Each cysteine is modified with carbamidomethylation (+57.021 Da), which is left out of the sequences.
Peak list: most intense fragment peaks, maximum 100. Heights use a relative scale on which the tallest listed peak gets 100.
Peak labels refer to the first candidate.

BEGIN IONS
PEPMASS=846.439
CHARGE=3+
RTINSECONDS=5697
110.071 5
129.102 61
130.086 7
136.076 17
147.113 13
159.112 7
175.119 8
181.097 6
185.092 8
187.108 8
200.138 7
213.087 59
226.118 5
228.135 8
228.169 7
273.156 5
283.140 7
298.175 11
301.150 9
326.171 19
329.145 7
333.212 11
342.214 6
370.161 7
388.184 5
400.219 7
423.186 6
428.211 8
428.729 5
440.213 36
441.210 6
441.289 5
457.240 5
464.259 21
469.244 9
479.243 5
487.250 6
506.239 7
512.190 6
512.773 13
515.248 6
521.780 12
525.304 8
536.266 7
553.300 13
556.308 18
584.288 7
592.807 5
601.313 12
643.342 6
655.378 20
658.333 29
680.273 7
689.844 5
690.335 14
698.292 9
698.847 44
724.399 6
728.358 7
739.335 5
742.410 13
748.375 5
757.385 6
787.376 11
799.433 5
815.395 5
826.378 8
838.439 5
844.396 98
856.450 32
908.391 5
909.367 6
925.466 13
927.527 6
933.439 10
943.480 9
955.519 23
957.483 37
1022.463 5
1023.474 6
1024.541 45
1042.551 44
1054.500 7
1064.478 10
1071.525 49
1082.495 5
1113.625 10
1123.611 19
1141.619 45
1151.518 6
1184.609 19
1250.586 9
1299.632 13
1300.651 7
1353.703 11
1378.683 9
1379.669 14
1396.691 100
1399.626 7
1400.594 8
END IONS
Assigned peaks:
  147.11 y1+ +K
  333.21 y3+ +SV
  601.31 y5+ +HM
  658.33 y6+ +G
  787.38 y7+ +E
  844.40 y8+ +G
  957.48 y9+ +L
  479.24 y9++
  1071.53 y10+ +N
  536.27 y10++
  1184.61 y11+ +I
  592.81 y11++
  1299.63 y12+ +D
  1396.69 y13+ +P
  698.85 y13++
  748.38 y14++ +V
  228.17 b2+ +VK
  342.21 b4+ +GG
  556.31 b6+ +VD
  655.38 b7+ +V
  742.41 b8+ +S
  799.43 b9+ +G
  400.22 b9++
  856.45 b10+ +G
  428.73 b10++
  955.52 b11+ +V
  1042.55 b12+ +S
  521.78 b12++
  1141.62 b13+ +V
  1353.70 b15+ +PD
  129.10 y1-H2O+
  130.09 y1-NH3+
  584.29 y5-NH3+
  1054.50 y10-NH3+
  1378.68 y13-H2O+
  1379.67 y13-NH3+
  689.84 y13-H2O++
  690.34 y13-NH3++
  724.40 b8-H2O+
  838.44 b10-H2O+
  1024.54 b12-H2O+
  512.77 b12-H2O++
  1123.61 b13-H2O+
  927.53 a11+
  1113.63 a13+
  159.11 internal VS-CO
  185.09 internal PD-CO
  187.11 internal VS
  200.14 internal IN-CO
  213.09 internal PD
  228.14 internal IN
  301.15 internal VSGG
  326.17 internal PDI
  329.15 internal GGVD
  440.21 internal PDIN
  553.30 internal PDINL
  110.07 imm. H
ID: VKGGVDVSGGVSVPDINLGEGHMSVK 99%
PTMs: none | Calculated mass: 2536.2955 Da | Matched intensity: 77% | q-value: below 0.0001 | Residues the ladder does not order: V1-K2, V5-D6, H22-M23, S24-V25

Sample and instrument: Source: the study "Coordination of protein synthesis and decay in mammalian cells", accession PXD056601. The sample was sourced from Mus musculus. Proteins were proteolysed with trypsin. The spectra come from Orbitrap Exploris 480, and fragmentation was by HCD.